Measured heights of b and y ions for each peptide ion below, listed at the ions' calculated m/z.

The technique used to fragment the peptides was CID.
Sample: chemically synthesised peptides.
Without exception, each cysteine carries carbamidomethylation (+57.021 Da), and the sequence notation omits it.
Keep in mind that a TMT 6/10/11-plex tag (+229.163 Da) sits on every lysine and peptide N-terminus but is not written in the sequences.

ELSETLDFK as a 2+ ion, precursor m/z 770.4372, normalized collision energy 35
359.2128: 130 "b1", 376.2757: 80 "y1", 472.2969: 110 "b2"
523.3442: 999 "y2", 559.3289: 80 "b3", 638.3711: 110 "y3"
688.3715: 160 "b4", 751.4551: 80 "y4", 789.4192: 100 "b5"
852.5028: 150 "y5", 902.5032: 80 "b6", 981.5454: 60 "y6"
1017.5302: 929 "b7", 1068.5775: 160 "y7", 1164.5986: 60 "b8"
1181.6615: 130 "y8"

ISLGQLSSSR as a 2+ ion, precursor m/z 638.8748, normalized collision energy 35
262.1510: 20 "y2", 343.2543: 310 "b1", 349.1830: 30 "y3"
430.2863: 170 "b2", 436.2150: 70 "y4", 543.3704: 200 "b3"
549.2991: 70 "y5", 600.3918: 150 "b4", 677.3577: 50 "y6"
728.4504: 350 "b5", 734.3792: 310 "y7", 841.5345: 310 "b6"
847.4632: 180 "y8", 928.5665: 180 "b7", 934.4952: 999 "y9"
1015.5985: 90 "b8", 1102.6306: 160 "b9"

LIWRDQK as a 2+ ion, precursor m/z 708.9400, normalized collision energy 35
343.2543: 180 "b1", 376.2757: 110 "y1", 456.3383: 150 "b2"
457.2765: 100 "b5++", 481.2745: 30 "y5++", 504.3343: 879 "y2"
521.3058: 50 "b6++", 537.8165: 60 "y6++", 619.3613: 180 "y3"
642.4177: 70 "b3", 775.4623: 40 "y4", 798.5187: 120 "b4"
913.5457: 999 "b5", 961.5417: 150 "y5", 1041.6042: 70 "b6"
1074.6257: 160 "y6"

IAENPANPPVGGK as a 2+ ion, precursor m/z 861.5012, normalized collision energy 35
343.2543: 50 "b1", 376.2757: 20 "y1", 414.2914: 50 "b2"
433.2972: 20 "y2", 490.3187: 100 "y3", 543.3340: 150 "b3"
589.3871: 20 "y4", 657.3769: 280 "b4", 686.4398: 100 "y5"
754.4297: 20 "b5", 783.4926: 999 "y6", 825.4668: 100 "b6"
897.5355: 80 "y7", 939.5097: 669 "b7", 968.5726: 30 "y8"
1036.5625: 30 "b8", 1065.6254: 230 "y9", 1179.6683: 70 "y10"
1232.6836: 40 "b10", 1308.7109: 20 "y11", 1379.7480: 40 "y12"

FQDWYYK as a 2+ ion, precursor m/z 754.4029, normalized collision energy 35
376.2757: 130 "y1", 377.2386: 120 "b1", 505.2972: 170 "b2"
539.3391: 180 "y2", 566.2872: 10 "y6++", 620.3242: 999 "b3"
702.4024: 130 "y3", 806.4034: 80 "b4", 888.4817: 779 "y4"
969.4668: 110 "b5", 1003.5087: 120 "y5", 1131.5673: 80 "y6"
1132.5302: 150 "b6"

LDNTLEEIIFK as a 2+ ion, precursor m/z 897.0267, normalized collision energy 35
343.2543: 170 "b1", 376.2757: 490 "y1", 458.2812: 889 "b2"
523.3442: 999 "y2", 572.3242: 200 "b3", 611.3682: 10 "y8++"
636.4282: 719 "y3", 673.3718: 340 "b4", 749.5123: 509 "y4"
786.4559: 380 "b5", 878.5549: 509 "y5", 915.4985: 549 "b6"
1007.5975: 460 "y6", 1044.5410: 939 "b7", 1120.6815: 290 "y7"
1157.6251: 769 "b8", 1221.7292: 230 "y8", 1270.7092: 719 "b9"
1335.7721: 799 "y9", 1417.7776: 250 "b10", 1450.7991: 240 "y10"

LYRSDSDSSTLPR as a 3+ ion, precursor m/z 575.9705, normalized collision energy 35
175.1190: 25 "y1", 272.1717: 76 "y2", 343.2543: 51 "b1"
385.2558: 51 "y3", 432.7425: 25 "b5++", 476.2585: 38 "b6++"
486.3035: 101 "y4", 489.2303: 13 "y9++", 506.3176: 76 "b2"
533.7720: 999 "b7++", 620.8040: 51 "b9++", 660.3675: 683 "y6"
662.4187: 139 "b3", 671.3278: 152 "b10++", 692.3286: 38 "y12++"
727.8699: 152 "b11++", 749.4507: 38 "b4", 775.3945: 76 "y7"
776.3962: 114 "b12++", 862.4265: 379 "y8", 864.4777: 25 "b5"
977.4534: 13 "y9", 1064.4855: 25 "y10"

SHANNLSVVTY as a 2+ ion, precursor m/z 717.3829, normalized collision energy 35
283.1288: 50 "y2", 377.1957: 60 "b5++", 382.1973: 40 "y3"
433.7377: 230 "b6++", 454.2611: 10 "b2", 477.2538: 150 "b7++"
481.2657: 10 "y4", 525.2983: 20 "b3", 526.7880: 480 "b8++"
568.2977: 30 "y5", 576.3221: 999 "b9++", 626.8460: 659 "b10++"
639.3412: 20 "b4", 753.3841: 20 "b5", 866.4682: 110 "b6"
953.5002: 60 "b7", 1052.5686: 190 "b8", 1151.6371: 90 "b9"

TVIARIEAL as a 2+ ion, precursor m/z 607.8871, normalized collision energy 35
203.1390: 46 "y2", 331.2179: 246 "b1", 332.1816: 31 "y3"
385.7579: 553 "b5++", 430.2863: 277 "b2", 442.3000: 154 "b6++"
442.7818: 61 "y8++", 506.8213: 999 "b7++", 542.3398: 983 "b8++"
543.3704: 768 "b3", 601.3668: 46 "y5", 614.4075: 154 "b4"
672.4039: 169 "y6", 770.5086: 31 "b5", 785.4880: 307 "y7"
884.5564: 400 "y8", 1012.6353: 31 "b7"

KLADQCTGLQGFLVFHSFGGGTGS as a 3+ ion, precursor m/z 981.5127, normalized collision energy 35
350.7597: 10 "b2++", 386.2783: 20 "b3++", 435.1834: 20 "y6"
443.7917: 230 "b4++", 477.2092: 20 "y10++", 507.8210: 20 "b5++"
582.2518: 20 "y7", 583.2855: 30 "y12++", 587.4281: 10 "b1"
587.8364: 50 "b6++", 638.3602: 120 "b7++", 656.8196: 100 "y13++"
666.8709: 110 "b8++", 669.2839: 120 "y8", 700.5121: 40 "b2"
723.4130: 150 "b9++", 749.3597: 30 "y15++", 771.5493: 30 "b3"
787.4423: 260 "b10++", 806.3428: 140 "y9", 815.9530: 140 "b11++"
834.4125: 100 "y17++", 884.9363: 110 "y18++", 886.5762: 80 "b4"
889.4872: 300 "b12++", 946.0292: 999 "b13++", 953.4112: 200 "y10"
964.9516: 70 "y19++", 995.5634: 200 "b14++", 1014.6348: 20 "b5"
1028.9810: 10 "y20++", 1052.4796: 70 "y11", 1069.0977: 190 "b15++"
1086.4944: 10 "y21++", 1137.6271: 330 "b16++", 1165.5636: 60 "y12"
1174.6654: 10 "b6", 1178.5549: 20 "y23++", 1181.1431: 60 "b17++"
1254.6774: 100 "b18++", 1275.7131: 20 "b7", 1283.1880: 40 "b19++"
1311.6987: 30 "b20++", 1312.6321: 40 "y13", 1332.7346: 10 "b8"
1340.2095: 40 "b21++", 1369.6536: 90 "y14", 1445.8186: 30 "b9"
1497.7122: 20 "y15", 1573.8772: 10 "b10", 1610.7961: 20 "y16"
1667.8176: 20 "y17"

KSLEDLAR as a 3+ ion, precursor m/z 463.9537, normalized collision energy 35
175.1190: 100 "y1", 294.2177: 40 "b1++", 337.7337: 30 "b2++"
359.2401: 470 "y3", 394.2757: 70 "b3++", 458.7970: 90 "b4++"
474.2671: 50 "y4", 516.3105: 999 "b5++", 572.8525: 170 "b6++"
603.3097: 20 "y5", 608.3711: 420 "b7++", 716.3937: 10 "y6"
803.4258: 30 "y7"

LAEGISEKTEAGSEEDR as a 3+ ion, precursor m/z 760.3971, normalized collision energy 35
290.1459: 130 "y2", 343.2543: 90 "b1", 414.2914: 70 "b2"
419.1885: 80 "y3", 543.3340: 150 "b3", 548.2311: 10 "y4"
600.3555: 90 "b4", 635.2631: 30 "y5", 643.8896: 120 "b8++"
675.8386: 160 "y10++", 692.2845: 60 "y6", 694.4135: 130 "b9++"
713.4395: 90 "b5", 740.3599: 140 "y11++", 763.3217: 20 "y7"
783.8759: 100 "y12++", 794.4534: 210 "b11++", 800.4716: 40 "b6"
822.9641: 90 "b12++", 840.4179: 20 "y13++", 866.4801: 40 "b13++"
868.9286: 260 "y14++", 892.3643: 40 "y8", 929.5141: 100 "b7"
931.0014: 200 "b14++", 933.4500: 140 "y15++", 968.9685: 320 "y16++"
993.4120: 60 "y9", 995.5227: 559 "b15++", 1053.0361: 999 "b16++"